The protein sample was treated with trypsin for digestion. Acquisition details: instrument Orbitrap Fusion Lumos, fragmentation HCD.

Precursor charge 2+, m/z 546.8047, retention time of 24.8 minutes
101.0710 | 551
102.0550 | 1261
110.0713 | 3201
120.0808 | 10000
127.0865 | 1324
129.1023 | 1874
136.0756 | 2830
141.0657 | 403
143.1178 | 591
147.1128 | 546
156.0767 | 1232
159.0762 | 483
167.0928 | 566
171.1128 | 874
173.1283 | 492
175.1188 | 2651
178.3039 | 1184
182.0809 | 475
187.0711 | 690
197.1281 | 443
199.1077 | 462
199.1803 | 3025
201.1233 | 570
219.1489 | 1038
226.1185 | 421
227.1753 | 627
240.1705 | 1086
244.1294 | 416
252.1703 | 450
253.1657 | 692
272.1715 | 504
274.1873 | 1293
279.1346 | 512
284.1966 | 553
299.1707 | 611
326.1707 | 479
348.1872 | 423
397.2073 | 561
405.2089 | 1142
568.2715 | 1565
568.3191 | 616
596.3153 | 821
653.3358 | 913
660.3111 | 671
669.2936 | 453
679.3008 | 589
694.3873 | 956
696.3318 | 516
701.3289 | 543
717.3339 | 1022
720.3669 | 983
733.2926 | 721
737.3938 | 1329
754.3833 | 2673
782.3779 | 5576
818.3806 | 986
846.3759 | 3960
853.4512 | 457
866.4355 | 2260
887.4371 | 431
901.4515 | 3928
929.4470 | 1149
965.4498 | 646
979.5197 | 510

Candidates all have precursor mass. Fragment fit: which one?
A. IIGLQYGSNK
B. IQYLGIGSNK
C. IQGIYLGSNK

(A)
Matched b and y ions per candidate: 9 for A, 4 for B and 5 for C.

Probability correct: 99%
Identified fragments:
147.1128	y1
348.1872	y3
405.2089	y4
568.2715	y5
696.3318	y6
866.4355	y8
979.5197	y9
227.1753	b2
284.1966	b3
129.1023	y1-H2O
244.1294	y2-NH3
679.3008	y6-NH3
199.1803	a2
101.0710	immonium Q
136.0756	immonium Y